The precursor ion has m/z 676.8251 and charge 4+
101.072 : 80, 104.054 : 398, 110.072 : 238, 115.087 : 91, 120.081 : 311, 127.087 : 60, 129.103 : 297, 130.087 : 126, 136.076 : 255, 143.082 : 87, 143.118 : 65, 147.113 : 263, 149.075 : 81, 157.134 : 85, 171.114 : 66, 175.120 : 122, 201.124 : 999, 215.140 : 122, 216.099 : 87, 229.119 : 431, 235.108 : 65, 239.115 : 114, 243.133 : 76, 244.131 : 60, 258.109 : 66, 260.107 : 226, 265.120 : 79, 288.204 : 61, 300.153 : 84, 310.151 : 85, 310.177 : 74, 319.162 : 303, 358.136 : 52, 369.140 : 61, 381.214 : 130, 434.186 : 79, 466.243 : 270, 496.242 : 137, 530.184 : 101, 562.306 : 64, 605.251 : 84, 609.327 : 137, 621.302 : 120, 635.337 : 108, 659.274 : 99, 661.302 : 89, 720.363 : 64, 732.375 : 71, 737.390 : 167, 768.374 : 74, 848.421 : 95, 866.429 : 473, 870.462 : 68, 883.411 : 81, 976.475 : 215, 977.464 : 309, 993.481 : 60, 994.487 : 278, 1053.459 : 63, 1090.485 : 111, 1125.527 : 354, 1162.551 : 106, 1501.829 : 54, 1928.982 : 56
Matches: {"THAPVDFDTSVASTITSH(cam)DAGYINK": 0.20, "THAPVDFDTSVASTITSHD(cam)AGYINK": 0.15}
Same sequence; the site is what is uncertain.
Peak identities (top candidate): y1 (147.113) | y10 (1162.551) | b2 (239.115) | b3 (310.151) | b6 (621.302) | b7 (768.374) | y1-18 (129.103) | y1-17 (130.087) | y2-17 (244.131) | b10-18 (1053.459) | imm(H) (110.072) | imm(F) (120.081) | imm(Y) (136.076)

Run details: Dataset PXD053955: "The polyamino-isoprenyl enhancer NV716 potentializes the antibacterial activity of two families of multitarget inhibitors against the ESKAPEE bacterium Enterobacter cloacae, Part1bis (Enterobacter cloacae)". The biological source of the sample is Enterobacter cloacae. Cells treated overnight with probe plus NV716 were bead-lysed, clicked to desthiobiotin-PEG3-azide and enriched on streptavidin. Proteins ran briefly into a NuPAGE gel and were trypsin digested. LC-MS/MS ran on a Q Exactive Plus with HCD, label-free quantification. Experimental condition: strain: ATCC 23355; material: cell lysate; extract: streptavidin enrichment of click-labelled proteins. The protease here was trypsin. The instrument in this experiment was Q Exactive Plus. Where isotope peaks gave a fragment's charge, it was converted to its singly charged m/z.